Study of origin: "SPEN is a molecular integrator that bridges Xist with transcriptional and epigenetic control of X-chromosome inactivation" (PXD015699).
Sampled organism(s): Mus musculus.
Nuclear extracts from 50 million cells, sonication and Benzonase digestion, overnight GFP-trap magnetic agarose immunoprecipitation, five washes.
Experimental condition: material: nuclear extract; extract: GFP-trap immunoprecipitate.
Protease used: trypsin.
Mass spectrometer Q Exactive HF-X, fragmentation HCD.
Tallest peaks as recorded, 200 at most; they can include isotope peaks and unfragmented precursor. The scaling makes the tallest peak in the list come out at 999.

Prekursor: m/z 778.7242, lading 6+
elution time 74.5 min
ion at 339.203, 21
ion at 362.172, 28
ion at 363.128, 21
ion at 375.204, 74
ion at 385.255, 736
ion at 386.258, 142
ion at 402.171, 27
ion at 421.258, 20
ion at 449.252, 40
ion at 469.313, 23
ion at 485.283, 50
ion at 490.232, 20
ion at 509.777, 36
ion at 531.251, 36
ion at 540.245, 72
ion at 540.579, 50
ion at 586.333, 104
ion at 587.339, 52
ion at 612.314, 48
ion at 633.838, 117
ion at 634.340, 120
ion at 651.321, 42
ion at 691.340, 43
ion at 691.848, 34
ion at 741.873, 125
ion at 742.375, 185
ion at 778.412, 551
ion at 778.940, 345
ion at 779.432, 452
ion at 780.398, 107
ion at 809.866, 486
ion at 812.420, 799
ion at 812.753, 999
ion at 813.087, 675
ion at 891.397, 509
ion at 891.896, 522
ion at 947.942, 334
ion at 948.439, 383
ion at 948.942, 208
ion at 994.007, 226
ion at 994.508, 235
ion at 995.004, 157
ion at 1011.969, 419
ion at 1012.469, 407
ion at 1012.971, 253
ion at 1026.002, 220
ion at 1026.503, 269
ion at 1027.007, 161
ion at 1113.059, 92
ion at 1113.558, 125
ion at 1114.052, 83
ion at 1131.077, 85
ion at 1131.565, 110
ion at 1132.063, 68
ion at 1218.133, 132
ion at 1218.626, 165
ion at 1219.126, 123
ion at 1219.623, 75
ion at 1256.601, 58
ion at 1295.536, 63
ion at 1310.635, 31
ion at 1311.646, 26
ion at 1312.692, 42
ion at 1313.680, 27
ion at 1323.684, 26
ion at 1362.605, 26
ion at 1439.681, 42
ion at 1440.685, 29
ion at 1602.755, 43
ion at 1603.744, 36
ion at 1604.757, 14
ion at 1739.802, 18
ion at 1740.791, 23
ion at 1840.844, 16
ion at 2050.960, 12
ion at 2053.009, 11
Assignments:
mz,ion
385.255,y3
509.777,y9 2+
633.838,y11 2+
741.873,y13 2+
994.007,y17 2+
1113.059,y19 2+
742.375,y19 3+
1218.133,y21 2+
812.420,y21 3+
362.172,b3
1362.605,b11
809.866,b13 2+
540.245,b13 3+
891.397,b14 2+
947.942,b15 2+
1011.969,b16 2+
339.203,internal LQP
449.252,internal PLTH
612.314,internal PLTHY
386.258,y3 iso1
540.579,b13 3+ iso1
634.340,y11 2+ iso1
812.753,y21 3+ iso1
813.087,y21 3+ iso2
891.896,b14 2+ iso1
948.439,b15 2+ iso1
948.942,b15 2+ iso2
994.508,y17 2+ iso1
995.004,y17 2+ iso2
1012.469,b16 2+ iso1
1012.971,b16 2+ iso2
1113.558,y19 2+ iso1
1114.052,y19 2+ iso2
1218.626,y21 2+ iso1
1219.126,y21 2+ iso2
1219.623,y21 2+ iso3
Leading candidate: VDFADTEHRYQQQYLQPLPLTHYELVTDTFGHRAPDPLR
Est. probability: 0.90
Modified residues: none
Chemical formula: C211H312N58O63
Theoretical neutral mass: 4666.2993 Da
Precursor mass error: +0.5 ppm
Precursor neutral mass: 4666.302 Da
Order not shown by the fragments: V1-F3, A4-Q11, P17-L18, P19-L20, T21-H22, Y23-V26, T27-D28, T29-F30, G31-D36, P37-R39